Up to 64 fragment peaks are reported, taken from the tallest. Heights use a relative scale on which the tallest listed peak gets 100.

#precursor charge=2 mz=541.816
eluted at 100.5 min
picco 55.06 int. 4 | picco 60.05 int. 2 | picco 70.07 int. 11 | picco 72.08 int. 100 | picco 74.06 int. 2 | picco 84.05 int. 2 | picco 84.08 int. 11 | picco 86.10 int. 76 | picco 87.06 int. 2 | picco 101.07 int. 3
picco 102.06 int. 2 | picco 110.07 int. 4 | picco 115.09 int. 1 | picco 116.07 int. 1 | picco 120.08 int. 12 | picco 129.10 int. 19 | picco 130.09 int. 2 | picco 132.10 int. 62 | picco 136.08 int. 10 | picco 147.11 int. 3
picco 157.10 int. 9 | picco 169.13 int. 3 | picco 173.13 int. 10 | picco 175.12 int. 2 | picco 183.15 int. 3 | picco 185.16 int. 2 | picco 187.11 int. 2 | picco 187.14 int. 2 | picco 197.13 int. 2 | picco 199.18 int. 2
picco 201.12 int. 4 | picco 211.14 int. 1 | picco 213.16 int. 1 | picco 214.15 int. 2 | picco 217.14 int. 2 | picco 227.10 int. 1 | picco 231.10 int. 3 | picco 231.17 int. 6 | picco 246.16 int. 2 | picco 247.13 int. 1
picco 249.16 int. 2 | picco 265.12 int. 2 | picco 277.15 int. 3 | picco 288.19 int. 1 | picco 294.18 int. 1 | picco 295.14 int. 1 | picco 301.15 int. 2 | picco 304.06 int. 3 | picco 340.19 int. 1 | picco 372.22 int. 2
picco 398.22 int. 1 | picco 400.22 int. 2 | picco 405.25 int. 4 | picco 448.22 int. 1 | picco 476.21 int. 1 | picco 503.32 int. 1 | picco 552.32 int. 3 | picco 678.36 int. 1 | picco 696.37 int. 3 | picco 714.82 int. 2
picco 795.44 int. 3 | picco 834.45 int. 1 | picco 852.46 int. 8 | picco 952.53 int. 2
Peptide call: KYLFGSVGVL (prob. 99%)
Calculated mass: 1081.6172 Da
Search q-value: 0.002
Protein: Elongation factor 1-gamma (CNAG_00417, J9VLI9)
Position in protein: 340-349
Ion assignments: {"60.05": "imm S", "72.08": "imm V", "84.08": "imm K-17", "86.10": "imm L/I", "120.08": "imm F", "129.10": "int VG-28", "132.10": "y1", "136.08": "imm Y", "157.10": "int VG", "187.11": "int SV", "213.16": "y2-18", "231.17": "y2", "249.16": "int YL-28", "277.15": "int YL", "288.19": "y3", "301.15": "int GSVG", "398.22": "b7^2", "405.25": "b3", "552.32": "b4", "678.36": "b6-18", "696.37": "b6", "795.44": "b7", "834.45": "b8-18", "852.46": "b8"}

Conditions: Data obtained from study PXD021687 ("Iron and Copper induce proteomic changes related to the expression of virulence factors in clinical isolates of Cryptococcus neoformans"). In terms of species, the sample is from Cryptococcus neoformans VNI. Recorded for this sample: strain: clinical isolate 2807 (VNI); material: cytoplasmic protein extract of yeast cells; medium: minimal medium. Proteins were digested with trypsin. The data come from Q Exactive HF.